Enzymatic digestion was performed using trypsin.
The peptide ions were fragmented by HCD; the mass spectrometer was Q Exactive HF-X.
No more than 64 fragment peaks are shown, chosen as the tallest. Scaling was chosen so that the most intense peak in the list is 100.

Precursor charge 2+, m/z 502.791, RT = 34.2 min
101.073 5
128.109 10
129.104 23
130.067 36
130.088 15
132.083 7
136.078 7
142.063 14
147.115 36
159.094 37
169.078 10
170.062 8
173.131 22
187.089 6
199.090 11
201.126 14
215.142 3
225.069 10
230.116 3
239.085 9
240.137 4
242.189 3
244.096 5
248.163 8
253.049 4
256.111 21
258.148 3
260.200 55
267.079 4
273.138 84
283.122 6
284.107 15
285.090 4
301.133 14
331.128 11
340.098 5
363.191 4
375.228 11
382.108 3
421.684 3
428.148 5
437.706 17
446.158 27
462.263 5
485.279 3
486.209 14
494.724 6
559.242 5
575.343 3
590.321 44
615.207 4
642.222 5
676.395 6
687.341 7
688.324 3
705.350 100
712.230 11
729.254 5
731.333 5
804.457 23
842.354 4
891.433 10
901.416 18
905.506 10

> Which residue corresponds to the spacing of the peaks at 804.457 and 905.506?
The match is threonine (T): gap 101.049, residue mass 101.048.

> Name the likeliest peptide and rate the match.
{"VTGATLVDTK": "very strong"}

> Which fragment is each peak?
147.12: y1 +K | 248.16: y2 +T | 363.19: y3 +D | 462.26: y4 +V | 575.34: y5 +L | 676.40: y6 +T | 804.46: y8 +GA | 905.51: y9 +T | 201.13: b2 +VT | 258.15: b3 +G | 129.10: y1-H2O | 130.09: y1-NH3 | 240.14: b3-H2O | 173.13: a2

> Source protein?
Thioredoxin reductase (trxB, A0A2R7ZY51, Carnobacterium divergens), residues 215 to 224.

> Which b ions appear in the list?
b2 and b3.

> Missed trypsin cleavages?
None present.

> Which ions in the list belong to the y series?
y1, y2, y3, y4, y5, y6, y8 and y9.